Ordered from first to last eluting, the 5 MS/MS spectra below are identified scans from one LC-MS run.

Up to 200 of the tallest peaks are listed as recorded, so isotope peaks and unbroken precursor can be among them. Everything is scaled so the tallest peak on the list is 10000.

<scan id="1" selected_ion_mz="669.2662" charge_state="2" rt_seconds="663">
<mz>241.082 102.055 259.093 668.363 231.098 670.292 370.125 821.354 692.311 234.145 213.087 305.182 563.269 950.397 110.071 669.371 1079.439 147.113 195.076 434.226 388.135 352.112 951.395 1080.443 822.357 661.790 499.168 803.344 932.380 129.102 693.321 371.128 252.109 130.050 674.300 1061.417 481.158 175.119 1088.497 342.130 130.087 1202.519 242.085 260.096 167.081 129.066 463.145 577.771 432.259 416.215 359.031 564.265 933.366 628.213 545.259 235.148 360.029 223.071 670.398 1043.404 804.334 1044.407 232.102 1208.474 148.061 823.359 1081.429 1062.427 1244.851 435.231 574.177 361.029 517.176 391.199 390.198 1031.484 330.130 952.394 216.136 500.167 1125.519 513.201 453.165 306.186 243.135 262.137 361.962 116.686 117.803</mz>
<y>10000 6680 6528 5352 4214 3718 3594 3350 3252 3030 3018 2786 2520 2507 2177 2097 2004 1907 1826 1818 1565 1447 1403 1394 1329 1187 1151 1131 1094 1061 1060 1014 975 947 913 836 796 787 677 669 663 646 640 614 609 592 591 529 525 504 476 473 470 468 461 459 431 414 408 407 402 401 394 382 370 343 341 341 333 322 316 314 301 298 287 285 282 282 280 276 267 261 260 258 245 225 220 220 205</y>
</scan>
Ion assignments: y1 +K 147.113; y2 +S 234.145; y3 +A 305.182; y4 +E 434.226; y5 +E 563.269; y6 +E 692.311; y7 +E 821.354; y8 +E 950.397; y9 +E 1079.439; y10 +E 1208.474; b2 +EE 259.093; b3 +E 388.135; b4 +E 517.176; y1-H2O 129.102; y1-NH3 130.087; y2-H2O 216.136; y4-H2O 416.215; y5-H2O 545.259; y6-H2O 674.300; y7-H2O 803.344; y7-NH3 804.334; y8-H2O 932.380; y8-NH3 933.366; b2-H2O 241.082; b3-H2O 370.125; b4-H2O 499.168; b5-H2O 628.213; a1 102.055; a2 231.098; EEA internal 330.130; a2 13C 232.102; y2 13C 235.148; b2-H2O 13C 242.085; b2 13C 260.096; y3 13C 306.186; b3-H2O 13C 371.128; y4 13C 435.231; b4-H2O 13C 500.167; y7 13C 822.357; y7 13C2 823.359; y8 13C 951.395; y8 13C2 952.394; y9 13C 1080.443
Likeliest peptide: EEEEEEEEASK
Confidence: 0.99
Molecular formula: C52H80N12O29
Calculated mass: 1336.5154 Da
Precursor neutral mass: 1336.518 Da

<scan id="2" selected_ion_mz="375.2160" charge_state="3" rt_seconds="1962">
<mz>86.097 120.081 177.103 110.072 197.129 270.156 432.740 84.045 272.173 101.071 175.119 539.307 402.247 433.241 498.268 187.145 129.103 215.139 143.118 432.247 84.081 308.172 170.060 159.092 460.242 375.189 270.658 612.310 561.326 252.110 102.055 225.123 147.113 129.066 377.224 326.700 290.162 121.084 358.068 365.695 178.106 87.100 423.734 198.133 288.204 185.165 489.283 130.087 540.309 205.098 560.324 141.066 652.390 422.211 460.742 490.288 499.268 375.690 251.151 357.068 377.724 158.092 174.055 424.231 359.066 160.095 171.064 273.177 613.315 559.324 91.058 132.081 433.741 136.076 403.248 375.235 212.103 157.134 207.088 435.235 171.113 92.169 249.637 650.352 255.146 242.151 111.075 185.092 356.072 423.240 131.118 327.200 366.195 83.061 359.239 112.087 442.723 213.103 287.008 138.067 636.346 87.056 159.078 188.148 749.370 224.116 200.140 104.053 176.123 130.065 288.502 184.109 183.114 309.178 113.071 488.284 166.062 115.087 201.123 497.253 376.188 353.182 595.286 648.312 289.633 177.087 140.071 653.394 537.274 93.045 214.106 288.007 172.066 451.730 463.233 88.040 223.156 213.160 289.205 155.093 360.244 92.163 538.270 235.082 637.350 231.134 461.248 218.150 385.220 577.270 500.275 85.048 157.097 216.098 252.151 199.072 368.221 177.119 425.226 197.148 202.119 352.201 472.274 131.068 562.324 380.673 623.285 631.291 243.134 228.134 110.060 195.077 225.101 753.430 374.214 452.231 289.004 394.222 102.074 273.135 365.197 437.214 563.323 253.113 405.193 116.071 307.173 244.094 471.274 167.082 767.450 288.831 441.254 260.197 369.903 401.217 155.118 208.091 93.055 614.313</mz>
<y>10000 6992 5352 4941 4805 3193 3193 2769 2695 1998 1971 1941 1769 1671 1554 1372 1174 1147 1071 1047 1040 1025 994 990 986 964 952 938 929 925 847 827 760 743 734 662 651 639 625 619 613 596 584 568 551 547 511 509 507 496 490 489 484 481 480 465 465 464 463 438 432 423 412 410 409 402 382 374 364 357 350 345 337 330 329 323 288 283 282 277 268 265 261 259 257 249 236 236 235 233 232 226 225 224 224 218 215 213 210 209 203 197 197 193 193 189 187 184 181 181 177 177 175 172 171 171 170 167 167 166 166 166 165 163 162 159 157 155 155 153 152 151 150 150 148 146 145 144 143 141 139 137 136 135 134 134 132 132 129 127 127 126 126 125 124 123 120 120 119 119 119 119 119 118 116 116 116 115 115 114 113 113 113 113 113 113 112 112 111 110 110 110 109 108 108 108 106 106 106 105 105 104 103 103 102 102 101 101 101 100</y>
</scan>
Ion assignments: y1 +R 175.119; y2 +L 288.204; y3 +N 402.247; y4 +H 539.307; y4 2+ 270.156; y5 +L 652.390; y5 2+ 326.700; y6 2+ +T 377.224; y7 2+ +Q 441.254; b2 +EL 243.134; y1-NH3 158.092; y3-NH3 385.220; y6-H2O 2+ 368.221; y7-H2O 2+ 432.247; y7-NH3 2+ 432.740; y8-NH3 2+ 489.283; b2-H2O 225.123; b3-H2O 353.182; a1 102.055; a2 215.139; TLH internal 352.201; LHN internal 365.197; imm E-H2O 84.045; imm L/I 86.097; imm N 87.056; imm Q 101.071; imm H 110.072; imm R-NH3 112.087; imm E-H2O 13C 85.048; imm L/I 13C 87.100; imm Q 13C 102.074; imm H 13C 111.075; y1 13C 176.123; y4 2+ 13C 270.658; y5 2+ 13C 327.200; y6 2+ 13C 377.724; y3 13C 403.248; y7-NH3 2+ 13C 433.241; y7-NH3 2+ 13C2 433.741; y4 13C 540.309; y5 13C 653.394
Likeliest peptide: ELQTLHNLR
Confidence: 0.99
Molecular formula: C48H82N16O15
Calculated mass: 1122.6146 Da
Precursor neutral mass: 1122.626 Da

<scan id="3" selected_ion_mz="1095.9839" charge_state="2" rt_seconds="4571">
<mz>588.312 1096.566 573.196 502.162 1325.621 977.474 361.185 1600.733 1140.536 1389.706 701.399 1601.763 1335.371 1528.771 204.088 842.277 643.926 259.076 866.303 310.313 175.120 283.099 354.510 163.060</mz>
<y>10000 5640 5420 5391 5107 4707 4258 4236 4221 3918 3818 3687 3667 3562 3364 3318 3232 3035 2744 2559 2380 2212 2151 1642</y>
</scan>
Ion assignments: y1 +R 175.120; y3 +GE 361.185; y6 +GGL 588.312; y7 +L 701.399; y9 +M(+15.99)E 977.474; y10 +Y 1140.536; y12 +NA 1325.621; y14 +FQ 1600.733; b2-H2O 259.076; b4-H2O 502.162; b5-H2O 573.196
Likeliest peptide: EM(+15.99)QDAFQNAYM(+15.99)ELGGLGER
Confidence: 0.90
Molecular formula: C91H139N25O34S2
Calculated mass: 2189.9358 Da
Precursor neutral mass: 2189.953 Da

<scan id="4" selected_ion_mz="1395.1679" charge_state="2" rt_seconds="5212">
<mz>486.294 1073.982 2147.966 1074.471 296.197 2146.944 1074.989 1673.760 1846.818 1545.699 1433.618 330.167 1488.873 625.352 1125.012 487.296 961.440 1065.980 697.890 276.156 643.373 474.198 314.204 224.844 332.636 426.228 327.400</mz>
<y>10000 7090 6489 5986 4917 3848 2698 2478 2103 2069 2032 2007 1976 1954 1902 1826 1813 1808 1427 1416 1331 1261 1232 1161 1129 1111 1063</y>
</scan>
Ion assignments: y2 +EK 276.156; y4 +PI 486.294; y7 +C(+57.02)WE 961.440; y12 1545.699; y13 +Q 1673.760; y18 2146.944; y18 2+ 1073.982; b3 +LTV 314.204; b6 +IDT 643.373; b3-H2O 296.197; b6-H2O 625.352; IDT internal 330.167; PGFGD internal 474.198; y4 13C 487.296
Likeliest peptide: LTVIDTPGFGDQINNENC(+57.02)WEPIEK
Confidence: 0.90
Molecular formula: C122H185N31O42S
Calculated mass: 2788.3014 Da
Precursor neutral mass: 2788.321 Da

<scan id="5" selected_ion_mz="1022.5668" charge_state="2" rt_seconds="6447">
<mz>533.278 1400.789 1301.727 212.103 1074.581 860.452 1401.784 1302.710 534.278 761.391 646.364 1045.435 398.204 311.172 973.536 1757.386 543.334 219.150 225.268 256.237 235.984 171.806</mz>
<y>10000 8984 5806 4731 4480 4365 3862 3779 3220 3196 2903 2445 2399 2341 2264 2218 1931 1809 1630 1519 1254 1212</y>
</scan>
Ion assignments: y5 533.278; y6 +L 646.364; y7 +D 761.391; y8 +V 860.452; y9 +L 973.536; y10 +T 1074.581; y12 +NL 1301.727; y13 +V 1400.789; a2 219.150; PN internal 212.103; PNV internal 311.172; SPNV internal 398.204; y5 13C 534.278; y13 13C 1401.784
Likeliest peptide: VFSPNVVNLTLVDLPGMTK
Confidence: 0.90
Molecular formula: C93H154N22O27S
Calculated mass: 2043.1074 Da
Precursor neutral mass: 2043.119 Da

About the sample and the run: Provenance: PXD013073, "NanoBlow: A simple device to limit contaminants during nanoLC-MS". The origin of the sample is Mus musculus. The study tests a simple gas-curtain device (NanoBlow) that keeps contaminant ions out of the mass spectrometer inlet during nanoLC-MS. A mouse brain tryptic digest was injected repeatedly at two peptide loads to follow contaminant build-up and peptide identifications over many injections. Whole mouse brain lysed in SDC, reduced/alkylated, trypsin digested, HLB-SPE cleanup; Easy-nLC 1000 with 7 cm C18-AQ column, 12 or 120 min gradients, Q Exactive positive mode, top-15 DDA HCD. Recorded for this sample: material: brain tryptic digest; dose: 100 ng peptide injected. Peptides were generated by digestion with trypsin. Fragmentation was carried out by HCD, with Q Exactive as the instrument.